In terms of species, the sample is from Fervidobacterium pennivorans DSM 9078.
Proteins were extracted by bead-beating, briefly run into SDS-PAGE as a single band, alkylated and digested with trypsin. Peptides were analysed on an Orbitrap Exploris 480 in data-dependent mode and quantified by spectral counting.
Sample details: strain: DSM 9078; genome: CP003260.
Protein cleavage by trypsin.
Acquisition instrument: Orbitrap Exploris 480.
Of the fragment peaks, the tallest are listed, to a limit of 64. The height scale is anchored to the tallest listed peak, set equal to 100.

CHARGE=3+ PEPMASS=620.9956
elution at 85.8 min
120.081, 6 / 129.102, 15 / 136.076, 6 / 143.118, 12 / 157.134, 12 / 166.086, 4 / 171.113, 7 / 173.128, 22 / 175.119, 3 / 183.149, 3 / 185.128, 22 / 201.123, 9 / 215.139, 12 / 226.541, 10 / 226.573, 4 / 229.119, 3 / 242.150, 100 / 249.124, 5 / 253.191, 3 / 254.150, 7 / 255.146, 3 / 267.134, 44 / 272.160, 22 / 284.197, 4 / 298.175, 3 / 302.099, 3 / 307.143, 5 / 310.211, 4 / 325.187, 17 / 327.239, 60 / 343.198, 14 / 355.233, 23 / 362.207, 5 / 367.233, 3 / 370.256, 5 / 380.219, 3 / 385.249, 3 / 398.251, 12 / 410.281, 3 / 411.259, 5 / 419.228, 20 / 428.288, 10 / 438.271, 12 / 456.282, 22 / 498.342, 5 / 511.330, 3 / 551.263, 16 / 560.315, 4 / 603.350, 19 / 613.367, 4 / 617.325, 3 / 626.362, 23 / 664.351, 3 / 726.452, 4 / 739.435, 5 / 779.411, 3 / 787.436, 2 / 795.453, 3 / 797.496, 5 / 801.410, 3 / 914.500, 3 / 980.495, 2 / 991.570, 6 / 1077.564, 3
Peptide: SLQEGLGVYIHIPFC(+57.02)K
Confidence: probable
Backbone bonds with an ion: 8 of 15; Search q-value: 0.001; Source protein: Heme chaperone HemW (Ferpe_1894, H9UEK0); Location: 5-20; Stretches of unproven order: S1-L2, Q3-L6, G7-V8, P13-F14, C15-K16
Peak labels: imm. F = 120.081; y1-H2O = 129.102; imm. Y = 136.076; a2 = 173.128; b2 = 201.123; y2 = 307.143; y4 = 551.263; y10^2 = 617.325; y5 = 664.351; y6 = 801.410; y7 = 914.500; y8 = 1077.564